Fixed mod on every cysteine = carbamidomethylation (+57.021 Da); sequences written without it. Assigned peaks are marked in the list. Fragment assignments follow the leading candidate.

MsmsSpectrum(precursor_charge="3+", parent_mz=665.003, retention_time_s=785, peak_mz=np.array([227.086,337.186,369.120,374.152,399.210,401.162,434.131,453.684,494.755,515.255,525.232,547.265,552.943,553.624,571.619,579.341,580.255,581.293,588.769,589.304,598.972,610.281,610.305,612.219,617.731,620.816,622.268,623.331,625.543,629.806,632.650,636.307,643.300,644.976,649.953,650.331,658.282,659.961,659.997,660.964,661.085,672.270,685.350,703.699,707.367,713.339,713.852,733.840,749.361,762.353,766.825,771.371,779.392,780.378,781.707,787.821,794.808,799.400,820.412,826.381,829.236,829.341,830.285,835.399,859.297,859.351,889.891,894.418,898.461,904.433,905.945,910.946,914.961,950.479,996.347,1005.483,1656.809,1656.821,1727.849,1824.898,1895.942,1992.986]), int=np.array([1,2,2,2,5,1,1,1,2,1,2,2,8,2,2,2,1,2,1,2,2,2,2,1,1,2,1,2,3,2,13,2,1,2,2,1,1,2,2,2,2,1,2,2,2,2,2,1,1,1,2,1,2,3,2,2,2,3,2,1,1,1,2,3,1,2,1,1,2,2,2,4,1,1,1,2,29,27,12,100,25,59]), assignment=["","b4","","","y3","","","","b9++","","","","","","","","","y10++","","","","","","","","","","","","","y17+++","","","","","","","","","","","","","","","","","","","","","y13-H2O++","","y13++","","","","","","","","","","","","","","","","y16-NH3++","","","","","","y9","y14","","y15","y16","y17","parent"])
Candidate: PAPAPFNHRPGSHLDSHR (confidence 90%)
Mods: none | Elemental formula: C87H129N31O24 | Calculated mass: 1991.9827 Da | Matched intensity: 64% | Backbone bonds with an ion: 8 of 17 | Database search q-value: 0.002 | Order not shown by the fragments: F6-H8, P10-D15, S16-R18

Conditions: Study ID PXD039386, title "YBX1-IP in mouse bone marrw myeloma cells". Species sampled: Mus musculus. Conditions of this sample: material: bone marrow myeloma cells; treatment: immunoprecipitation with anti-YBX1 antibody; extract: YBX1 immunoprecipitate, in-gel trypsin digest. Protease for the digest: trypsin. Fragmentation by CID; spectra measured on Q Exactive HF.